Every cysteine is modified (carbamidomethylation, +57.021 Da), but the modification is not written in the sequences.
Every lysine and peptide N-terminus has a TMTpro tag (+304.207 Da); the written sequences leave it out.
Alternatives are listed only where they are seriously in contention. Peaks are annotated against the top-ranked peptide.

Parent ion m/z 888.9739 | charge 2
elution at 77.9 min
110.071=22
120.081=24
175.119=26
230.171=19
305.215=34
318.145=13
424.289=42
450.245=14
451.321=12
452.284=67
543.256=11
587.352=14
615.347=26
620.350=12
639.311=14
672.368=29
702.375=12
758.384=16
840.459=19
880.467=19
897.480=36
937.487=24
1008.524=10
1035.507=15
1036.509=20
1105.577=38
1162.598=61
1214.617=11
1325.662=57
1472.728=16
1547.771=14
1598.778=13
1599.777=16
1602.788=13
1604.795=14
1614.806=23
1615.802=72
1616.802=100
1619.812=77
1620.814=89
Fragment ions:
| m/z | ion |
|---|---|
| 175.119 | y1 +R |
| 450.245 | y4 +FAG |
| 620.350 | y6 +GI |
| 880.467 | y8 +PY |
| 937.487 | y9 +G |
| 1008.524 | y10 +A |
| 1105.577 | y11 +P |
| 1162.598 | y12 +G |
| 1325.662 | y13 +Y |
| 452.284 | b1 +F |
| 615.347 | b2 +Y |
| 672.368 | b3 +G |
| 840.459 | b5 +PA |
| 897.480 | b6 +G |
| 1214.617 | b9 +PYG |
| 424.289 | a1 |
| 587.352 | a2 |
| 318.145 | YGP internal |
| 543.256 | PAGPYG internal |
| 120.081 | imm F |
| 305.215 | tag ion |
Sequence: FYGPAGPYGIFAGR, probability 0.99
Chemical formula: C80[13C]7H122N18[15N]2O20 | Explained intensity: 50% | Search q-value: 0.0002 | From protein: Membrane-associated progesterone receptor component 2 (PGRMC2, O15173) | Protein positions: 136-149 | Organism: Homo sapiens | Residues the ladder does not order: P7-Y8, F11-G13

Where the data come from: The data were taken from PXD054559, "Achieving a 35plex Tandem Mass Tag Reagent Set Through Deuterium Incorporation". The specimen is from Homo sapiens. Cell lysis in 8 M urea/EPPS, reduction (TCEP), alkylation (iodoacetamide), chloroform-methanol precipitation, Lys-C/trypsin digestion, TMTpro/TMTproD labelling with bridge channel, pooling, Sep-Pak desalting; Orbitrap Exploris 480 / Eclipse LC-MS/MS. Sample conditions: material: cells. The protein sample was treated with trypsin for digestion. Fragmentation used: HCD.